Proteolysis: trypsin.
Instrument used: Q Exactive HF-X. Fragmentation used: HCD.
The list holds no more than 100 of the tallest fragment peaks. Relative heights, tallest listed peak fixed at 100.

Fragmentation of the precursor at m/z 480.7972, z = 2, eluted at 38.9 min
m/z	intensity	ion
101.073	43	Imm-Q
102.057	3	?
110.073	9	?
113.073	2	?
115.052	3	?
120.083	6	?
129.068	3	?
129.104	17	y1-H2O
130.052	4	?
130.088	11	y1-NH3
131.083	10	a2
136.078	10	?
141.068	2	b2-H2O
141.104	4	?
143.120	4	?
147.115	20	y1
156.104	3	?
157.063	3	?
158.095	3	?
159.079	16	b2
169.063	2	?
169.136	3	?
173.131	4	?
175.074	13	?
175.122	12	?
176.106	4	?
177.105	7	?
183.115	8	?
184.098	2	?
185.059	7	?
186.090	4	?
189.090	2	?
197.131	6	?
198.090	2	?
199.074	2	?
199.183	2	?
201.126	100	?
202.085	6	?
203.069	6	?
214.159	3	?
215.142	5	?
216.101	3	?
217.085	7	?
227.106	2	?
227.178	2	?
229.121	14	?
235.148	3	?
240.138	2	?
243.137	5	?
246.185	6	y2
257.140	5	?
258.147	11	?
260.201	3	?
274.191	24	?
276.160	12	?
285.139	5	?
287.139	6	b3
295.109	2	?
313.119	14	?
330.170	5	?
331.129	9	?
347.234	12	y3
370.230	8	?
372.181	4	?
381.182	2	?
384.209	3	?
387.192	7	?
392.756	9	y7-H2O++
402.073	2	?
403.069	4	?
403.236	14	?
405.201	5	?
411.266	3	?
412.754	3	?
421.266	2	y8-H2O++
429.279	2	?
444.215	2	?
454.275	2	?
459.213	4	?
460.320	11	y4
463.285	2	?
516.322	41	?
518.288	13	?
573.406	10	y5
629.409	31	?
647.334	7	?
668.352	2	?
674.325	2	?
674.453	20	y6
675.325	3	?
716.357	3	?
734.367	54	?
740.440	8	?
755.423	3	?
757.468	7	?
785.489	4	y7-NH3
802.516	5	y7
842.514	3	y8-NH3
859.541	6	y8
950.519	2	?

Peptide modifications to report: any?
No modification to report.

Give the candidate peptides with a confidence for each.
TGQTILTVK
Confidence: secure
Likely co-fragmented peptide: DLSELEEK [z=2] - 229.121 b2; 276.160 y2; 405.201 y3; 518.288 y4; 647.334 y5; 734.367 y6